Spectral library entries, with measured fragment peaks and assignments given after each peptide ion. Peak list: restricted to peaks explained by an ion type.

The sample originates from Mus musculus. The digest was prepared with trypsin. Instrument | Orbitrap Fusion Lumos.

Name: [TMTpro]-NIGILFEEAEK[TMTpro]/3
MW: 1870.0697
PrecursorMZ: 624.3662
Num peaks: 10
102.056 16 E immonium
120.082 63 F immonium
419.262 18 b(1)
451.324 44 y(1)
532.350 14 b(2)
580.366 22 y(2)
589.365 75 b(3)
651.407 14 y(3)
702.449 100 b(4)
815.535 36 b(5)
Assignment confidence: confident, 99%

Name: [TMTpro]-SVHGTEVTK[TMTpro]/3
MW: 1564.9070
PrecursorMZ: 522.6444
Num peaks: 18
102.056 7 E immonium
110.072 100 H immonium
305.216 14 cleaved tag
314.694 19 b(3)++
343.204 21 b(4)++
384.722 10 b(5)-H2O++
392.249 27 b(1)
393.730 7 b(5)++
449.245 11 b(6)-H2O++
451.324 33 y(1)
458.247 11 b(6)++
463.322 11 a(2)
473.308 8 b(2)-H2O
491.318 61 b(2)
552.369 39 y(2)
600.378 7 a(3)
628.373 8 b(3)
651.440 12 y(3)
Assignment confidence: confident, 99%

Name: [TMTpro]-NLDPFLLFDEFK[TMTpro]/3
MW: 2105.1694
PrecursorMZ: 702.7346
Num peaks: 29
102.056 4 E immonium
120.081 37 F immonium
217.134 11 PF-CO internal
229.119 3 LD internal
233.166 4 FL-CO internal
235.109 3 FD-CO internal
245.078 4 DE internal
245.129 7 PF internal
261.161 3 FL internal
263.104 6 FD internal
305.216 4 cleaved tag
358.215 3 PFL internal
419.256 10 b(1)
451.322 29 y(1)
504.350 3 a(2)
532.344 11 b(2)
598.391 21 y(2)
630.354 1 b(3)-NH3
647.371 100 b(3)
709.427 5 y(3)-H2O
727.437 8 y(3)
744.422 12 b(4)
842.464 11 y(4)
863.495 10 a(5)
891.493 45 b(5)
971.523 1 y(5)-H2O
989.533 6 y(5)
1004.573 10 b(6)
1117.664 2 b(7)
Assignment confidence: confident, 99%

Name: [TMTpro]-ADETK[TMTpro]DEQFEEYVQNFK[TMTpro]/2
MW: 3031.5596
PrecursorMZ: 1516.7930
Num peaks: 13
305.216 55 cleaved tag
376.252 28 b(1)
451.323 87 y(1)
491.281 51 b(2)
598.393 100 y(2)
620.330 22 b(3)
712.434 85 y(3)
823.468 23 y(4)-NH3
840.495 82 y(4)
939.568 32 y(5)
965.996 32 b(11)++
1047.529 25 b(12)++
1268.703 59 b(6)
Assignment confidence: confident, 99%